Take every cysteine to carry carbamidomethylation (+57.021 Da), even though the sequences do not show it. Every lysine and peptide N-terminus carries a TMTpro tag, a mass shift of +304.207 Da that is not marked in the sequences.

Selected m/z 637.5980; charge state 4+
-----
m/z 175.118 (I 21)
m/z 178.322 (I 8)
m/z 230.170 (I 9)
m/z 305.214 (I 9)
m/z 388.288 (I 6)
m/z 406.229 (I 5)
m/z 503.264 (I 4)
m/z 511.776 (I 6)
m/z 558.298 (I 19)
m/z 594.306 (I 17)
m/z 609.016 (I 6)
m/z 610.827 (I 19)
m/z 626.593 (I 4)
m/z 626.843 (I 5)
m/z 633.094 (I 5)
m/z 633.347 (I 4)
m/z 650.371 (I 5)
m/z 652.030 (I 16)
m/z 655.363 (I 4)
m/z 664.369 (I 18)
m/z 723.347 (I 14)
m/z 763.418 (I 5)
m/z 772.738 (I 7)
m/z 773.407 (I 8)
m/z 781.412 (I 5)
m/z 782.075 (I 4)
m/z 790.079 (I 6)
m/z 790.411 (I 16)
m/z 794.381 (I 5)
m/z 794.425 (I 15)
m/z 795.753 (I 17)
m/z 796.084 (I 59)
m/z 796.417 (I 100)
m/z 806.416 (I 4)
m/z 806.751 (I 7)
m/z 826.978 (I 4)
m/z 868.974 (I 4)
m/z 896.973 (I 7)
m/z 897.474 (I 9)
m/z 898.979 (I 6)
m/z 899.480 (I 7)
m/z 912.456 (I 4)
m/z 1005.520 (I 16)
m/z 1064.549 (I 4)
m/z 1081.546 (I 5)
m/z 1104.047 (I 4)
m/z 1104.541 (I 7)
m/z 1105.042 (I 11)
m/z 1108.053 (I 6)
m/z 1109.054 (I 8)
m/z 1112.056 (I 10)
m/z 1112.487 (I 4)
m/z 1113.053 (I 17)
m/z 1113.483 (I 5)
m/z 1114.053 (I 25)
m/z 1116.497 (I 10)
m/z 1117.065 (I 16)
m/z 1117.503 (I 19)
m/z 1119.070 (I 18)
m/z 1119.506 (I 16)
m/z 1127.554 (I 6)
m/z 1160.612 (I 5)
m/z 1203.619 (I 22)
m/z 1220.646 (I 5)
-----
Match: SSDEATKPTPNPRPQSAR
Confidence in the match: near certain, 99%
Mods: only the fixed ones | Elemental formula: C95[13C]14H181N29[15N]4O36 | Monoisotopic mass: 2546.3698 Da | Precursor error: -2.7 ppm | Intensity explained: 33% | Backbone bonds with an ion: 9 of 17 | Source protein: NHS-like protein 2 (NHSL2, Q5HYW2) | Position in protein: 164-181 | Protein's organism: Homo sapiens | Precursor neutral mass: 2546.363 Da
Explained peaks: 175.118 (y1) | 558.298 (y5) | 406.229 (y7²⁺) | 511.776 (y9²⁺) | 1220.646 (y11) | 610.827 (y11²⁺) | 826.978 (y12²⁺) | 609.016 (y14³⁺) | 652.030 (y15³⁺) | 594.306 (b3) | 723.347 (b4) | 794.381 (b5) | 664.369 (b7²⁺) | 763.418 (b9²⁺) | 868.974 (b11²⁺) | 794.425 (y7-NH3) | 1005.520 (y9-NH3) | 503.264 (y9-NH3²⁺) | 1203.619 (y11-NH3) | 655.363 (b7-H2O²⁺) | 633.094 (precursor-H2O⁴⁺) | 633.347 (precursor-NH3⁴⁺) | 305.214 (whole tag)

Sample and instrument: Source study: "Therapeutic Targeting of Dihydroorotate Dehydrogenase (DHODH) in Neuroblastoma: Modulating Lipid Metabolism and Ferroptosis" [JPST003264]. Derived from Homo sapiens. Recorded for this sample: strain: SK-N-BE(2)C; material: cells; medium: DMEM with 10% fetal bovine serum; mixed conditions: Regorafenib vs DMSO vehicle, DHODH shRNA knockdown vs LacZ control; fraction: fraction 7. The peptides result from digestion with trypsin. Mass spectrometer: Orbitrap Fusion Lumos. Fragmentation method: HCD.